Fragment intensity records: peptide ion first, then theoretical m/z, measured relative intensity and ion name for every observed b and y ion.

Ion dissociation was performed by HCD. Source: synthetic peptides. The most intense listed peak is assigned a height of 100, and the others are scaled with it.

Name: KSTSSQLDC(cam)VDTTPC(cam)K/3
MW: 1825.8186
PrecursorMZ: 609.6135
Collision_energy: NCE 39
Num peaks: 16
147.113 7 y_1
216.134 3 b_2
307.143 27 y_2
317.182 3 b_3
404.196 100 y_3
424.211 1 b_8++
505.244 11 y_4
606.292 11 y_5
619.305 23 b_6
721.319 27 y_6
732.389 8 b_7
820.387 8 y_7
847.416 14 b_8
980.418 3 y_8
1007.446 4 b_9
1095.445 2 y_9

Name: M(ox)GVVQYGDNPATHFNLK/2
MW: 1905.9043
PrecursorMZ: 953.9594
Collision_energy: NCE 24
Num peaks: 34
147.113 5 y_1
205.064 20 b_2
260.197 9 y_2
304.133 100 b_3
374.240 16 y_3
403.201 39 b_4
521.308 24 y_4
531.260 29 b_5
658.367 31 y_5
688.833 5 y_12++
694.323 27 b_6
751.344 4 b_7
752.863 17 y_13++
759.415 16 y_6
802.397 39 y_14++
824.365 9 b_15++
830.452 4 y_7
851.931 7 y_15++
866.371 19 b_8
880.442 3 y_16++
880.907 15 b_16++
927.505 49 y_8
980.414 15 b_9
1041.548 37 y_9
1148.504 5 b_11
1156.575 9 y_10
1213.596 65 y_11
1249.552 5 b_12
1376.659 60 y_12
1386.611 7 b_13
1504.718 32 y_13
1533.679 7 b_14
1603.786 27 y_14
1647.722 3 b_15

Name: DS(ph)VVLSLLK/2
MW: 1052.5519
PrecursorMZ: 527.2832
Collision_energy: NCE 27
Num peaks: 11
147.113 11 y_1
260.197 7 y_2
283.033 7 b_2
336.736 3 y_6++
373.281 3 y_3
382.101 3 b_3
460.313 26 y_4
481.169 5 b_4
573.397 70 y_5
672.465 100 y_6
771.534 10 y_7